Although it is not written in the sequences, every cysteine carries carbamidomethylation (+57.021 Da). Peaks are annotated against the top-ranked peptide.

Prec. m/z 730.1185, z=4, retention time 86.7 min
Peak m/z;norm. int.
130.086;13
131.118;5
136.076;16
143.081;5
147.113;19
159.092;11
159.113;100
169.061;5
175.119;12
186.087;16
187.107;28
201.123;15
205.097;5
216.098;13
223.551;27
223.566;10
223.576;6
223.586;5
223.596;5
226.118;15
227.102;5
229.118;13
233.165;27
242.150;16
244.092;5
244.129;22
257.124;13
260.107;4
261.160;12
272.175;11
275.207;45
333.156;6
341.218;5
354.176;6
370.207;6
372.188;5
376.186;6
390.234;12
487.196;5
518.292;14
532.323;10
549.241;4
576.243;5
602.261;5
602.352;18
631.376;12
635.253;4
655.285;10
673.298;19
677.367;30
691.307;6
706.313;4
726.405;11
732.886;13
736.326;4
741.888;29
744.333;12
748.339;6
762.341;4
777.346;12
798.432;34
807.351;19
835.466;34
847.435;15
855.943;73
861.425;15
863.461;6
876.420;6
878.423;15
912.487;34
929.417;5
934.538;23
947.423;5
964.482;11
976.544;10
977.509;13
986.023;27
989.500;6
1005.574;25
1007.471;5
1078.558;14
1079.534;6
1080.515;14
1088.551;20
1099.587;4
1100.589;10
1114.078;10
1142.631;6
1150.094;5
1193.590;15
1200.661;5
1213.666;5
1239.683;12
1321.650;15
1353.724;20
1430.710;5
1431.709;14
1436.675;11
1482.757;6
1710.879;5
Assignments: 147.113 y1; 275.207 y2; 390.234 y3; 518.292 y4; 631.376 y5; 835.466 y7; 934.538 y8; 1005.574 y9; 1142.631 y10; 1239.683 y11; 1353.724 y13; 677.367 y13(2+); 1482.757 y14; 741.888 y14(2+); 798.432 y15(2+); 1710.879 y16; 855.943 y16(2+); 912.487 y17(2+); 986.023 y18(2+); 1078.558 y20(2+); 1114.078 y21(2+); 187.107 b2; 244.129 b3; 691.307 b8; 762.341 b9; 947.423 b11; 130.086 y1-NH3; 732.886 y14-H2O(2+); 847.435 y16-NH3(2+); 977.509 y18-NH3(2+); 226.118 b3-H2O; 602.261 b7-H2O; 673.298 b8-H2O; 744.333 b9-H2O; 929.417 b11-H2O; 159.113 a2; 143.081 AA internal; 186.087 GQ internal; 201.123 LD-CO internal; 205.097 GF internal; 216.098 QD-CO internal; 229.118 LD internal; 233.165 FL-CO internal; 242.150 IQ internal; 244.092 QD internal; 257.124 AGQ internal; 260.107 GMA internal; 261.160 FL internal; 333.156 GQF internal; 372.188 QDK internal; 376.186 FLD internal
Putative peptide: SVGSTGMAAGQFLDLEGGPHAVGFIQDKK
Certainty: 99%
Close rivals: none close
PTMs: none
Formula: C128H201N35O41S
Monoisotopic mass: 2916.4440 Da
Precursor error: +0.3 ppm
Share of listed intensity explained: 67%
Backbone bonds with an ion: 20 of 28
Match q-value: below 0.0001
Source protein: Uncharacterized protein (KK1_023678, A0A151T2J8)
Taxon: Cajanus cajan
Observed mass: 2916.445 Da

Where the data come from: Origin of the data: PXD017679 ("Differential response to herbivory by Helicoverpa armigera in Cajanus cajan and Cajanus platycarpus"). Sampled organism(s): Cajanus cajan. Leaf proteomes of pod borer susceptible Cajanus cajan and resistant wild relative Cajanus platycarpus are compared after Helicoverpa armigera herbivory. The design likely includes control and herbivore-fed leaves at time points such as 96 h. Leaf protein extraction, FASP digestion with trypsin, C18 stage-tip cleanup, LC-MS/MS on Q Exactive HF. Recorded for this sample: material: leaf. Enzymatic digestion was performed using trypsin. Data were collected on Q Exactive HF.